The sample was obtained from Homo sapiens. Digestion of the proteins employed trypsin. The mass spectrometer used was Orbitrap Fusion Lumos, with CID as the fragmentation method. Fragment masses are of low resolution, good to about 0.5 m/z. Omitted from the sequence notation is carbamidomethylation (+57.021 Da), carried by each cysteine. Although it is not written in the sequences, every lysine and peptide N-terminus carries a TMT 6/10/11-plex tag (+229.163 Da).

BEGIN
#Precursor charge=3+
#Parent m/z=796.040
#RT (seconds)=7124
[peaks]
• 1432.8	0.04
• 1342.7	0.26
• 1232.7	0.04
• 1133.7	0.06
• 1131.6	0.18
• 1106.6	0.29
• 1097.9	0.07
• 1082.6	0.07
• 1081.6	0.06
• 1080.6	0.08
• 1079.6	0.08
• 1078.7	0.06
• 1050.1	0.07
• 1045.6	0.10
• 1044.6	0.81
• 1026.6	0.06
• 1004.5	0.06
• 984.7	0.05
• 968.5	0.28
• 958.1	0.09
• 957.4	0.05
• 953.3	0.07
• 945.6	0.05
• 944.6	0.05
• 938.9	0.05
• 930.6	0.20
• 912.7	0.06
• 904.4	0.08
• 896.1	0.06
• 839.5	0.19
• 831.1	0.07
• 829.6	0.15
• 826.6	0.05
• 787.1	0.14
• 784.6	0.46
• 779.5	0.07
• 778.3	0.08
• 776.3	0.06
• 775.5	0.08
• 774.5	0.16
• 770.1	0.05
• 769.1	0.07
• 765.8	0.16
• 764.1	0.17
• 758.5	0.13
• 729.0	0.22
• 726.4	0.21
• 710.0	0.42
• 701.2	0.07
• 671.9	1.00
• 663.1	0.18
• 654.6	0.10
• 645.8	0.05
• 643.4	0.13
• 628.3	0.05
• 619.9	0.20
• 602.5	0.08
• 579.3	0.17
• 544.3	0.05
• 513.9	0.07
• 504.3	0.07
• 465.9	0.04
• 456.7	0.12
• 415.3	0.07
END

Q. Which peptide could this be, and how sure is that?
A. AQDVDATNPNYEIM(+15.99)CMIR
How sure: 98%

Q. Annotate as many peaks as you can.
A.
y4	579.3
y5 +M(+15.99)	726.4
y6 +I	839.5
y7 +E	968.5
y8 +Y	1131.6
y10 +PN	1342.7
y10 2+	671.9
y11 2+ +N	729.0
b3 +AQD	544.3
b4 +V	643.4
b5 +D	758.5
b6 +A	829.6
b7 +T	930.6
b8 +N	1044.6
b11 2+ +PNY	710.0
b12 2+ +E	774.5
b13 2+ +I	831.1
b14 2+ +M(+15.99)	904.4
b15 2+ +C	984.7
b16 2+ +M	1050.1
b17 2+ +I	1106.6
y10-H2O 2+	663.1
b8-H2O	1026.6
b8 M+1	1045.6

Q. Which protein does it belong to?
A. Kinesin-like protein KIF2A (KIF2A, O00139), residues 185 to 202.

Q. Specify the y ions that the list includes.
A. y4, y5, y6, y7, y8, y10 and y11.